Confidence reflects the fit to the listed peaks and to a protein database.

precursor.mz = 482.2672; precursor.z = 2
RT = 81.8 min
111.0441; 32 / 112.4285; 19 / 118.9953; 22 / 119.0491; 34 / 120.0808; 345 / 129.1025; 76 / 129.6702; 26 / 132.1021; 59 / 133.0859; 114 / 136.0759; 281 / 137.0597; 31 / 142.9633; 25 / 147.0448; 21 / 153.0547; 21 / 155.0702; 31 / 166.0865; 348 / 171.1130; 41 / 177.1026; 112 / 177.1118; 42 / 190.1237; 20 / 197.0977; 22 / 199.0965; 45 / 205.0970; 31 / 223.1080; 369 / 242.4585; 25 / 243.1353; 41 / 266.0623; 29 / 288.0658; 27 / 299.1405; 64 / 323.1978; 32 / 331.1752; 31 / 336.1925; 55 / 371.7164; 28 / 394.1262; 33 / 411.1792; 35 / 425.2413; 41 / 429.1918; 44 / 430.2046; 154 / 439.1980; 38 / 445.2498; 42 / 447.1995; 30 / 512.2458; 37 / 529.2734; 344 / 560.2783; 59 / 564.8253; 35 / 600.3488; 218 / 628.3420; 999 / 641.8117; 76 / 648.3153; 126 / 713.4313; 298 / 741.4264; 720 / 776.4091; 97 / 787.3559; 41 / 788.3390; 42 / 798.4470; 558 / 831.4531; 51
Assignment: RASDVVLGF
How sure: 99%
Alternative assignments: none found
Mods: none; Chemical formula: C43H70N12O13; Calculated monoisotopic mass: 962.5185 Da; Precursor error: +1.4 ppm; Bonds covered: 5 of 8; Neutral mass: 962.520 Da; Order not shown by the fragments: R1-D4
Assignments: 166.09 [y_1], 223.11 [y_2], 336.19 [y_3], 430.20 [b_4], 529.27 [b_5], 628.34 [b_6], 741.43 [b_7], 798.45 [b_8], 205.10 [y_2-H2O], 512.25 [b_5-NH3], 600.35 [a_6], 713.43 [a_7], 171.11 [internal LG], 120.08 [imm F]

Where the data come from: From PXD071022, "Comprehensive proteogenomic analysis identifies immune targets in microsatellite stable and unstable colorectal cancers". Biological source: Homo sapiens. Conditions of this sample: material: primary tumor tissue (colon); clinical group: mucinous adenocarcinoma; extract: HLA class I peptides (W6/32 immunoprecipitation). The spectra come from peptides that were not subjected to protease digestion. Instrument of acquisition: Orbitrap Ascend.